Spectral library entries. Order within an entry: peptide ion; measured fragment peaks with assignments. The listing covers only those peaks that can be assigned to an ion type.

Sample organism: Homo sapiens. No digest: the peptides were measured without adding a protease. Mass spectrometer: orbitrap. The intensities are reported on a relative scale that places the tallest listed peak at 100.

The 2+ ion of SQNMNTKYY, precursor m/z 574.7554
#1 84.044	9 [imm. Q-NH3]
#2 84.081	25 [imm. K-NH3]
#3 87.055	7 [imm. N]
#4 136.076	100 [imm. Y]
#5 182.081	47 [y1]
#6 199.072	17 [b2-NH3]
#7 216.097	80 [b2]
#8 313.114	8 [b3-NH3]
#9 326.182	9 [int. NTK-H2O]
#10 330.139	18 [b3]
#11 344.193	6 [int. NTK]
#12 345.143	24 [y2]
#13 461.179	12 [b4]
#14 473.241	14 [y3]
#15 688.324	10 [y5]
Conf.: 99%

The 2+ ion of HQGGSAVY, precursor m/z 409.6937
#1 60.045	5 [imm. S]
#2 72.081	81 [imm. V]
#3 84.045	6 [imm. Q-NH3]
#4 101.071	4 [imm. Q]
#5 110.071	22 [imm. H]
#6 136.075	84 [imm. Y]
#7 182.081	100 [y1]
#8 248.113	3 [b2-H2O]
#9 249.097	6 [b2-NH3]
#10 266.124	24 [b2]
#11 281.148	3 [y2]
#12 449.187	8 [b5-H2O]
#13 467.195	10 [b5]
#14 510.240	12 [a6]
#15 520.225	25 [b6-H2O]
#16 538.236	57 [b6]
#17 637.305	17 [b7]
Conf.: 99%

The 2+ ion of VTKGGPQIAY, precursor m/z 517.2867
#1 72.081	51 [imm. V]
#2 84.081	14 [imm. K-NH3]
#3 86.097	100 [imm. L/I]
#4 136.075	29 [imm. Y]
#5 173.129	13 [a2]
#6 182.081	38 [y1]
#7 201.123	9 [b2]
#8 253.118	18 [y2]
#9 651.345	13 [b7-NH3]
#10 668.371	57 [b7]
#11 781.451	8 [b8]
Conf.: 99%

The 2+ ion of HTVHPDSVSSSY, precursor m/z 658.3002
#1 110.071	65 [imm. H]
#2 136.075	47 [imm. Y]
#3 147.076	11 [int. SS-CO]
#4 175.071	15 [int. SS]
#5 182.081	76 [y1]
#6 239.113	23 [b2]
#7 251.102	16 [y2-H2O]
#8 269.112	100 [y2]
#9 344.169	13 [b6++]
#10 378.673	41 [b7-H2O++]
#11 387.680	58 [b7++]
#12 437.212	23 [b8++]
#13 471.724	79 [b9-H2O++]
#14 475.239	84 [b4]
#15 480.733	25 [b9++]
#16 558.754	18 [b11-H2O++]
#17 687.327	22 [b6]
#18 841.359	20 [y8]
#19 855.410	50 [b8-H2O]
Conf.: 99%

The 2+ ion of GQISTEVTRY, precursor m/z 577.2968
#1 84.044	7 [imm. E-H2O]
#2 86.097	37 [imm. L/I]
#3 136.076	20 [imm. Y]
#4 169.061	24 [b2-NH3]
#5 186.087	77 [b2]
#6 201.123	3 [int. IS]
#7 299.171	4 [b3]
#8 439.230	7 [y3]
#9 538.296	10 [y4]
#10 667.341	13 [y5]
#11 768.392	24 [y6]
#12 855.419	100 [y7]
#13 968.494	51 [y8]
Conf.: 99%

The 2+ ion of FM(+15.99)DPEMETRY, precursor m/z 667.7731
#1 120.081	100 [imm. F]
#2 136.075	12 [imm. Y]
#3 231.113	14 [b2-CH4SO]
#4 295.111	20 [b2]
#5 346.138	12 [b3-CH4SO]
#6 410.136	16 [b3]
#7 439.229	24 [y3]
#8 568.269	11 [y4]
#9 699.307	16 [y5]
#10 925.400	58 [y7]
#11 1040.442	18 [y8]
Conf.: 85%
Also possible: FMDPEM(+15.99)ETRY (10%)